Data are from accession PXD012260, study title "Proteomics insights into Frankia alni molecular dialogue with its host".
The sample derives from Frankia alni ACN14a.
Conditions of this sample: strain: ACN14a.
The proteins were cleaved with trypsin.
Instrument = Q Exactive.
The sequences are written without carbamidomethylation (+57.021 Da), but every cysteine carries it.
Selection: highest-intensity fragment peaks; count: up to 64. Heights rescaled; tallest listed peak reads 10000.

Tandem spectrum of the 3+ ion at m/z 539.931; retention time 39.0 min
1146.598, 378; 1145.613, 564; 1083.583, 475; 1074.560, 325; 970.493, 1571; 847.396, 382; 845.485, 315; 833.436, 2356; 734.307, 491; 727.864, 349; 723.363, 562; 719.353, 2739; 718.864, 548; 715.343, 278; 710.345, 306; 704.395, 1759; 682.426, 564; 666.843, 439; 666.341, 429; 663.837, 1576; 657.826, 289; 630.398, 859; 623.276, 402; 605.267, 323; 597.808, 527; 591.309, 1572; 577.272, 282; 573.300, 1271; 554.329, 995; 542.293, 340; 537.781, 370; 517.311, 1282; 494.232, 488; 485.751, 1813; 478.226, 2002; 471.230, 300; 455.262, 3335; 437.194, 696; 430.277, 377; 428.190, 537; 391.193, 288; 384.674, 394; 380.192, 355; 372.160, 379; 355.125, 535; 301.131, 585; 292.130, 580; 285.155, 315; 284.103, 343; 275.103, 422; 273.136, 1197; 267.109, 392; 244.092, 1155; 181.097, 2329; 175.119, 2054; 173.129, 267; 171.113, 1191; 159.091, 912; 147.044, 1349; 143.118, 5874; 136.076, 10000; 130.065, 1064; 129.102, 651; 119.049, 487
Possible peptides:
- YQDQLHELISTDR: 0.99
Mods: none
Elemental formula: C69H108N20O25
Theoretical neutral mass: 1616.7794 Da
Matched intensity: 52%
Protein match: methionine--tRNA ligase (metG, Q0RS10)
Protein positions: 166-178
Taxon: Frankia alni
Measured neutral mass: 1616.771 Da
Peak identities: immonium Y (136.076); y(12)-NH3^2+ (719.353); y(7) (833.436); y(1) (175.119); y(4) (478.226); y(8)^2+ (485.751); y(6) (704.395); y(11)^2+ (663.837); y(5) (591.309); y(8) (970.493); y(5)-H2O (573.300); int QD (244.092); b(2) (292.130); y(12)-H2O^2+ (718.864); y(10)-NH3^2+ (597.808); int DQLH (494.232); y(9) (1083.583); b(2)-NH3 (275.103); b(6)-NH3^2+ (384.674); int HE (267.109); int LHE (380.192); y(12)^2+ (727.864); y(9)^2+ (542.293); y(3) (391.193)
Probably co-isolated: GINWADNYKVPGGPK/3 at m/z 539.28, with b(2) (171.113); b(3) (285.155); y(5) (455.262); y(6) (554.329); y(7) (682.426); y(8) (845.485); y(10) (1074.560)